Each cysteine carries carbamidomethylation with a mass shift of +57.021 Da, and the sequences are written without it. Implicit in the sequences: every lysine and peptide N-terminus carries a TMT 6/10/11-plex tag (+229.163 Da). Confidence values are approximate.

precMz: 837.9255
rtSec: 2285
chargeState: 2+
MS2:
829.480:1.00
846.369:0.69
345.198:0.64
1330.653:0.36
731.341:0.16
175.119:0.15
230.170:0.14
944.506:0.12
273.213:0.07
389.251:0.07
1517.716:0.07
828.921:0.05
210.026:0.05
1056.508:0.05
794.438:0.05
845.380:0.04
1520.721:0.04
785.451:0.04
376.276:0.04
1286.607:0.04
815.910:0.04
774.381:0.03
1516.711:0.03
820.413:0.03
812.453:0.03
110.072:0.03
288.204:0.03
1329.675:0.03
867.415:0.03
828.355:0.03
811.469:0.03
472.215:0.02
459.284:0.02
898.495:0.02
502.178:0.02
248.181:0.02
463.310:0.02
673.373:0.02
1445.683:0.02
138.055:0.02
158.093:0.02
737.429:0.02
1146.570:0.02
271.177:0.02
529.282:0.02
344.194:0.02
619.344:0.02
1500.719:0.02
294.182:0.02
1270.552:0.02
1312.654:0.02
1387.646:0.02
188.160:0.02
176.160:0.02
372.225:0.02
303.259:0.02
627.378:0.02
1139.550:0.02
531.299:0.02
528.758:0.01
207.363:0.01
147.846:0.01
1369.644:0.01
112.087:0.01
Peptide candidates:
* DPSSN[Deamidated]DPLTETIR [very strong, 98%]
Mods: deamidation on N5; Molecular formula: C67[13C]4H116N17[15N]O28; Precursor error: +3.2 ppm; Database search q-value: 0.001; Protein: Murinoglobulin-1 (Mug1, P28665); Residues: 722-734; Species: Mus musculus; Measured neutral mass: 1673.836 Da; Order not fixed by the main ion series: P2-S3, S4-N5, P7-L8, T9-E10
Interpreted peaks:
* 829.480 = y(7)
* 846.369 = b(6)
* 345.198 = b(1)
* 1330.653 = y(12)
* 731.341 = b(5)
* 175.119 = y(1)
* 230.170 = intact tag
* 944.506 = y(8)
* 389.251 = y(3)
* 828.921 = precursor-18^2+
* 1056.508 = b(8)
* 1286.607 = b(10)
* 812.453 = y(7)-17
* 288.204 = y(2)
* 828.355 = b(6)-18
* 811.469 = y(7)-18
* 502.178 = PSSN[Deamidated]D internal
* 158.093 = y(1)-17
* 1146.570 = y(10)
* 271.177 = y(2)-17
* 529.282 = b(3)
* 619.344 = y(5)
* 1500.719 = b(12)
* 1387.646 = b(11)
* 372.225 = y(3)-17
* 1139.550 = b(9)-18
* 1369.644 = b(11)-18
* 112.087 = imm(R-17)

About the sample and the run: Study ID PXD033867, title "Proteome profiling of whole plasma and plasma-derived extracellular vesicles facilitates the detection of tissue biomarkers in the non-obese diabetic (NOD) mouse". Taxon: Mus musculus. Sample details: strain: NOD; fraction: HiRIEF fraction 02. For digestion, trypsin was used. How were the spectra acquired? On Q Exactive HF, using HCD.